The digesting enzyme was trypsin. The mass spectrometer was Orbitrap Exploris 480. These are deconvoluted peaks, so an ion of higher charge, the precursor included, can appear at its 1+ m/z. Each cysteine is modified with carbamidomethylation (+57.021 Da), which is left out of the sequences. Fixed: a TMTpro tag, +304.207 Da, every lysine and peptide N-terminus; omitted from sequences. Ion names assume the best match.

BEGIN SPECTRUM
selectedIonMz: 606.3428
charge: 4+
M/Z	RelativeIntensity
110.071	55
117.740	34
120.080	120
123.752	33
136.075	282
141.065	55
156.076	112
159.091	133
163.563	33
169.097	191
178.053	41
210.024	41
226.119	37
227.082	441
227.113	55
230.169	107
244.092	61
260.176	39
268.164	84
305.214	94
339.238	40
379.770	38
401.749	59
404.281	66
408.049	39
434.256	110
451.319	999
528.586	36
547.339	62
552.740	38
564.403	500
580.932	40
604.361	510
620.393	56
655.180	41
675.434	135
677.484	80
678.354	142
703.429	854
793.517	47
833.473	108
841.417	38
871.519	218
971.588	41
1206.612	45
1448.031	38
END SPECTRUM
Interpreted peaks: 451.319 [y1 +K], 564.403 [y2 +L], 677.484 [y3 +L], 434.256 [b1 +E], 547.339 [b2 +L], 604.361 [b3 +G], 703.429 [b4 +V], 871.519 [b6 +PA], 675.434 [a4], 169.097 [internal PA], 244.092 [internal GDA], 268.164 [internal VPA], 305.214 [cleaved tag]
Peptide candidates: {"ELGVPAVVGCGDATDLLK": "probable"}
Modifications: only the fixed ones
Formula: C94[13C]14H182N22[15N]4O33S
Precursor error: -0.6 ppm
Intensity explained: 61%
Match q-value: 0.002
Observed mass: 2421.342 Da